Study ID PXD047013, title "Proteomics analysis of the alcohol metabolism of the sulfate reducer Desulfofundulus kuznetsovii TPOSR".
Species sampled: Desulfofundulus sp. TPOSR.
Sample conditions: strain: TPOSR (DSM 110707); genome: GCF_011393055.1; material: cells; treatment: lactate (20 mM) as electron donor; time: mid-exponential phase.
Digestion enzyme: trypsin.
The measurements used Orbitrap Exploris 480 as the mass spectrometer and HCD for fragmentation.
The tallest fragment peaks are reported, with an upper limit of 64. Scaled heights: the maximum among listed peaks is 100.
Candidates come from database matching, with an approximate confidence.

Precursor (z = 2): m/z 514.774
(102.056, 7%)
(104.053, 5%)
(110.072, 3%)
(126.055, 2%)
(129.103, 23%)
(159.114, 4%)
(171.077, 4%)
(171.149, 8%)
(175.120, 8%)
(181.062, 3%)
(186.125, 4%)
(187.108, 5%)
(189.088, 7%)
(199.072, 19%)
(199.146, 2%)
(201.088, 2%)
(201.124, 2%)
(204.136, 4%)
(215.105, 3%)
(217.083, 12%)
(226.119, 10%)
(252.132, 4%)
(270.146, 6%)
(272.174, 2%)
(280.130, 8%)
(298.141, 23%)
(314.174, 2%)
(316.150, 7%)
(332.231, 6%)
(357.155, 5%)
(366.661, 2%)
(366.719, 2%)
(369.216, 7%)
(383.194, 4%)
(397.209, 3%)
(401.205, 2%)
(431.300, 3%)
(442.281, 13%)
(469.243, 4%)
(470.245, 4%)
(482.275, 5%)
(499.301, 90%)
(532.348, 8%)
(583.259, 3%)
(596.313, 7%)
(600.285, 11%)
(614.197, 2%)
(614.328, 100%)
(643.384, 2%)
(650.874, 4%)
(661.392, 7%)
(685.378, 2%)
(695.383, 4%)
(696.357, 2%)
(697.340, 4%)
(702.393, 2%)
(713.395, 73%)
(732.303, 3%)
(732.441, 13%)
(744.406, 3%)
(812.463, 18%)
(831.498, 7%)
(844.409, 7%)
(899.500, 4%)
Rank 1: ESVVDGPGLR
Chance of being right: 0.99
Close rivals: nothing close
Modifications: none
Molecular formula: C43H73N13O16
Theoretical neutral mass: 1027.5298 Da
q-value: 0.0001
Residues whose order the peaks leave open: P7-L9
Marked peaks: y6 (614.33), y5 (499.30), y7 (713.40), b3-H2O (298.14), b2-H2O (199.07), y8 (812.46), y4 (442.28), b2 (217.08), y1 (175.12), internal-VV-CO (171.15), b3 (316.15), a2 (189.09), y6-H2O (596.31), a1 (102.06), y5-NH3 (482.28), internal-SV (187.11), y9 (899.50), internal-SV-CO (159.11), y7-H2O (695.38), internal-VD (215.11), b4-H2O (397.21), internal-VVD (314.17), internal-SVVD (401.21), internal-VV (199.15)